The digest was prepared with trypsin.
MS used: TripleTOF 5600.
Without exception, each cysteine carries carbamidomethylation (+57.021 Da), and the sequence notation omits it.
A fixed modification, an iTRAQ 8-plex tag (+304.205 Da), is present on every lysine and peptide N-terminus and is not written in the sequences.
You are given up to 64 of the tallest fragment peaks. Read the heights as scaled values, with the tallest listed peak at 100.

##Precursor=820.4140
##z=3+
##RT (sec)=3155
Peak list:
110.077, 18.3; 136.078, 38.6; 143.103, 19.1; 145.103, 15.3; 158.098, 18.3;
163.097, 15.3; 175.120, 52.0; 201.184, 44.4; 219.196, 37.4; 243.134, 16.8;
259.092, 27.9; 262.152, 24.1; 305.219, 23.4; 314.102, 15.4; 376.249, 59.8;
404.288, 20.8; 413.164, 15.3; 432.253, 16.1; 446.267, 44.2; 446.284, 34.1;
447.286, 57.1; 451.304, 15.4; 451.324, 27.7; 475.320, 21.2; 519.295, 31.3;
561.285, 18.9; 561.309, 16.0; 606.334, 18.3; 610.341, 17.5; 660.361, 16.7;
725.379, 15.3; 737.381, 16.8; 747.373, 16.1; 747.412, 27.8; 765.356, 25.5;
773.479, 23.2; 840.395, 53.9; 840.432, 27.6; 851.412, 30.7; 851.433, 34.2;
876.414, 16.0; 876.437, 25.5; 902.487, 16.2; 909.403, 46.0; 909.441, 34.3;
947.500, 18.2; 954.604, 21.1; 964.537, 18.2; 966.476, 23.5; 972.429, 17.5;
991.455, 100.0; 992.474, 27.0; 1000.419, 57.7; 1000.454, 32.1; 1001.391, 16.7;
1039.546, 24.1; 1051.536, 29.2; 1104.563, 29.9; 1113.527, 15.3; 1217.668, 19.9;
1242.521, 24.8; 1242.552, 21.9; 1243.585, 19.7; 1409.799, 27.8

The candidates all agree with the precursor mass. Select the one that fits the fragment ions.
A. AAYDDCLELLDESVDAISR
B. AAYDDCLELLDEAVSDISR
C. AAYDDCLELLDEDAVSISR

(A)
Matched b and y fragment ions: 17 for A, 14 for B and 14 for C.

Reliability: 99%
Interpreted peaks:
ion	m/z
y9	991.455
b1	376.249
b6	1000.419
b2	447.286
b5	840.395
y1	175.120
y4	446.267
Imm-Y	136.078
y10	1104.563
y7	747.412
y8	876.437
y2	262.152
b8	1242.552
b3	610.341
y6	660.361
y5	561.309
b4	725.379
b7	1113.527